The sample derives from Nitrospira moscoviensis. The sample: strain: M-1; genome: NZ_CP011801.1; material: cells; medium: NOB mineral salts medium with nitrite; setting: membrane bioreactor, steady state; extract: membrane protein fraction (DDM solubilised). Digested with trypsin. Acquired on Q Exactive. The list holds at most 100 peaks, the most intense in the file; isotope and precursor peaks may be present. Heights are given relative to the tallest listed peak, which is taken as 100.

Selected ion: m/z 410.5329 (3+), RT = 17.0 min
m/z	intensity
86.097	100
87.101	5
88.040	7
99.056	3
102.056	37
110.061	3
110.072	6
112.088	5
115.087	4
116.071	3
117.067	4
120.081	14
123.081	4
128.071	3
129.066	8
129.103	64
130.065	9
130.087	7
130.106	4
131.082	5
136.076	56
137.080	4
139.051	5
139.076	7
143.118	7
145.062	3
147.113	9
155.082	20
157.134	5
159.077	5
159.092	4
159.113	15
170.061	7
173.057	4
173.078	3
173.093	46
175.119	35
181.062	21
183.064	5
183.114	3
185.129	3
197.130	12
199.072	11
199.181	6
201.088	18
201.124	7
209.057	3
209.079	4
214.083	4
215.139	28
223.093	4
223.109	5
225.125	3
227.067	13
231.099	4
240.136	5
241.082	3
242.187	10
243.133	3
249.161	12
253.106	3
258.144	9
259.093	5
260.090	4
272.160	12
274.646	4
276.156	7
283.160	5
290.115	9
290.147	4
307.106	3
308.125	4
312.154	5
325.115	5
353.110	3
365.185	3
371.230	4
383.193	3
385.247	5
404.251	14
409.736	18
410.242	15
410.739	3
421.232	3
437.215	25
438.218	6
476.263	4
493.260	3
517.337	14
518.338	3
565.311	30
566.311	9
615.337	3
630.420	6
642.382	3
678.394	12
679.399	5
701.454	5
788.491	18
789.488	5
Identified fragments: 175.119 y1, 290.147 y2, 437.215 y3, 565.311 y4, 283.160 y4^2, 678.394 y5, 421.232 y6^2, 493.260 y8^2, 274.646 y4-NH3^2, 227.067 b2-H2O, 102.056 a1, 260.090 int DGS, 290.115 int GSY-H2O, 308.125 int GSY, 86.097 L/I immonium, 88.040 D immonium, 112.088 R-NH3 immonium, 120.081 F immonium, 136.076 Y immonium, 87.101 L/I immonium+i, 137.080 Y immonium+i, 438.218 y3+i, 566.311 y4+i, 679.399 y5+i
ID: EDGSYIKFDR [99%]
Elemental formula: C54H80N14O19; Mass error: +3.6 ppm; Cleavages seen: 7 of 9; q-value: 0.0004; Source protein: Large ribosomal subunit protein uL14 (rplN, A0A0K2G9V3); Neutral mass: 1228.577 Da; Residues the ladder does not order: E1-D2, G3-S4
Likely interfering peptide: AEEISAIIKEK [z=3] - 147.113 y1, 201.088 b2, 276.156 y2, 404.251 y3, 517.337 y4, 630.420 y5, 701.454 y6, 788.491 y7